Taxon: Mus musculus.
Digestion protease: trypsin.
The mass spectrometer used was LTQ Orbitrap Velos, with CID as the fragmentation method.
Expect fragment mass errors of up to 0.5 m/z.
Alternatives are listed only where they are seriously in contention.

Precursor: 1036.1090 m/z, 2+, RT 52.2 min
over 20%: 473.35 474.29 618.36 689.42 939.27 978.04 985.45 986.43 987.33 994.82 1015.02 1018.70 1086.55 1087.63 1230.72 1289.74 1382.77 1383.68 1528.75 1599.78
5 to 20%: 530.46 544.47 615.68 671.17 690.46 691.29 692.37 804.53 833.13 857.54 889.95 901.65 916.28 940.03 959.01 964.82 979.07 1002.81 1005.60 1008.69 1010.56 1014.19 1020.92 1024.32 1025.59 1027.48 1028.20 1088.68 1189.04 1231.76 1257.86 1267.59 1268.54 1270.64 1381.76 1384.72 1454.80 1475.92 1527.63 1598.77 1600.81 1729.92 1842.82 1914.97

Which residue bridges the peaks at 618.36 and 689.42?
The spacing of 71.06 matches alanine (A), whose residue mass is 71.04.

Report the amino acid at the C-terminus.
K, that is, lysine.

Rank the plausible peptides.
1) (tmt)-LSSTAPAQPGQLFAPK(tmt) | 0.99

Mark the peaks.
y2 = 473.35, y3 = 544.47, y5 = 804.53, y8 = 1086.55, y11 = 1382.77, y11^2+ = 692.37, b4 = 618.36, b5 = 689.42, b7 = 857.54, b8 = 985.45, b11 = 1267.59, b14 = 1598.77, y2 isotope = 474.29, b5 isotope = 690.46